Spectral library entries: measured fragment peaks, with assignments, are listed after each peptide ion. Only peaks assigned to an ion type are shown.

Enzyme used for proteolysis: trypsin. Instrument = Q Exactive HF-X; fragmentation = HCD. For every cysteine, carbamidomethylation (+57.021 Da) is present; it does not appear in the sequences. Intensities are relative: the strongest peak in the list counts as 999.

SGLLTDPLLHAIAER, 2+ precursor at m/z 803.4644
175.12/195 [y1]
258.15/917 [b3]
343.24/100 [a4]
371.23/179 [b4]
375.20/159 [y3]
488.29/95 [y4]
510.31/429 [y9++]
559.33/203 [y5]
569.30/116 [b6-H2O]
587.31/112 [b6]
618.35/114 [y11++]
674.89/161 [y12++]
696.39/342 [y6]
809.48/139 [y7]
1019.61/999 [y9]
1134.64/294 [y10]
1235.69/381 [y11]
Estimated probability: 99%